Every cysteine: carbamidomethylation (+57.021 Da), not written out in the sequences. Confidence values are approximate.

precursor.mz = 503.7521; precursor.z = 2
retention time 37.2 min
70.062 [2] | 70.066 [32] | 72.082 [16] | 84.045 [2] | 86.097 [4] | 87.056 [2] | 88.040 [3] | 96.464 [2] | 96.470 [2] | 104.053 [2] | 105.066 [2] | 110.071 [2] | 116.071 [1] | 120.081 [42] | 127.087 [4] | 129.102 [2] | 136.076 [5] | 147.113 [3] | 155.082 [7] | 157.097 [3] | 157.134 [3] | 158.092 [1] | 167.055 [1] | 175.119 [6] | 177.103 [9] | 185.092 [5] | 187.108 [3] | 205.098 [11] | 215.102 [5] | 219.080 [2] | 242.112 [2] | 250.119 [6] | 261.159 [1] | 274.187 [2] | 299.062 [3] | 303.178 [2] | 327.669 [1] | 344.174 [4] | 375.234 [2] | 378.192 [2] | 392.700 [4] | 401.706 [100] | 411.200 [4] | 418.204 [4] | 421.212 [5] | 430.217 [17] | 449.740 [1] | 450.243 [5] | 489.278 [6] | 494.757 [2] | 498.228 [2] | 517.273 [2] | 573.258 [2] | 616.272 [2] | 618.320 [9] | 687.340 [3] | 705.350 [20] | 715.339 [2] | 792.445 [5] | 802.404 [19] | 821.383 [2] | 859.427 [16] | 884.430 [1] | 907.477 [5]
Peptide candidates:
  FGPSENTVR - very strong, 99%
PTMs: none | Formula: C43H67N13O15 | Monoisotopic mass: 1005.4880 Da | Precursor error: +1.7 ppm | Source protein: Citrate transport protein (WBGene00114954, A0A454XVN8) | Protein's organism: Pristionchus pacificus | Measured neutral mass: 1005.490 Da
Marked peaks:
* 70.066 = P immonium
* 72.082 = V immonium
* 84.045 = E-H2O immonium
* 87.056 = N immonium
* 120.081 = F immonium
* 127.087 = internal GP-CO
* 155.082 = internal GP
* 157.097 = internal PS-CO
* 158.092 = y1-NH3
* 175.119 = y1
* 177.103 = a2
* 185.092 = internal PS
* 205.098 = b2
* 242.112 = internal GPS
* 274.187 = y2
* 344.174 = y6-H2O++
* 375.234 = y3
* 392.700 = y7-H2O++
* 401.706 = y7++
* 421.212 = y8-H2O++
* 430.217 = y8++
* 489.278 = y4
* 618.320 = y5
* 687.340 = y6-H2O
* 705.350 = y6
* 802.404 = y7
* 859.427 = y8

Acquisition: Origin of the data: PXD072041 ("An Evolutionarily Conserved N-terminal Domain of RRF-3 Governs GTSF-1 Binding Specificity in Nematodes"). The study's record names Caenorhabditis briggsae and Pristionchus pacificus. Proteolysis: trypsin. Recorded with HCD fragmentation (instrument: Q Exactive Plus).